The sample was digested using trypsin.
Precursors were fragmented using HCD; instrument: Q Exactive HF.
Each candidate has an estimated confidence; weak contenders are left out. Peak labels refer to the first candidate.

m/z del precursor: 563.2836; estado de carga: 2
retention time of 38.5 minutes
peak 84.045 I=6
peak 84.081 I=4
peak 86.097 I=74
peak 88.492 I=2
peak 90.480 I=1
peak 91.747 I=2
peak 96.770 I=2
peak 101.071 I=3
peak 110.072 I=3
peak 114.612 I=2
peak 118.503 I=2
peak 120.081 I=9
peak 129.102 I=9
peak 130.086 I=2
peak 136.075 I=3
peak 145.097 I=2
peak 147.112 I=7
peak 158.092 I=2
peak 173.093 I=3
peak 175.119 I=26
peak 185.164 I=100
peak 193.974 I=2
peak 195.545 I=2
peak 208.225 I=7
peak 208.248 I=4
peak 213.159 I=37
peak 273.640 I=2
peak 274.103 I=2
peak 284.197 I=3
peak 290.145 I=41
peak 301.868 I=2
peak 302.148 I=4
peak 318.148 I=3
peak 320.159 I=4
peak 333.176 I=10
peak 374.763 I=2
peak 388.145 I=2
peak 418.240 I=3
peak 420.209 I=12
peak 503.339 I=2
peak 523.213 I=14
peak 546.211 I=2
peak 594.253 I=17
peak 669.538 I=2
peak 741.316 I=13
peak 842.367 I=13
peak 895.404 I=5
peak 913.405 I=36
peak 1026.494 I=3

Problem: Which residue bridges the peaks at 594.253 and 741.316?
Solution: For a gap of 147.063, the match is phenylalanine (F), with residue mass 147.068.

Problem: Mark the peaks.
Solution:
| m/z | ion |
|---|---|
| 84.05 | E-18 immonium |
| 84.08 | K-17 immonium |
| 86.10 | L/I immonium |
| 120.08 | F immonium |
| 129.10 | y(1)-18 |
| 130.09 | y(1)-17 |
| 145.10 | int. AT-28 |
| 147.11 | y(1) |
| 173.09 | int. AT |
| 185.16 | a(2) |
| 213.16 | b(2) |
| 274.10 | int. SGE |
| 284.20 | b(3) |
| 302.15 | int. ATF-18 |
| 320.16 | int. ATF |
| 333.18 | y(3) |
| 420.21 | y(4) |
| 523.21 | y(5) |
| 594.25 | y(6) |
| 741.32 | y(7) |
| 842.37 | y(8) |
| 895.40 | y(9)-18 |
| 913.41 | y(9) |
| 1026.49 | y(10) |

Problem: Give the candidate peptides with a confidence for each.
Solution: VIATFACSGEK [very strong]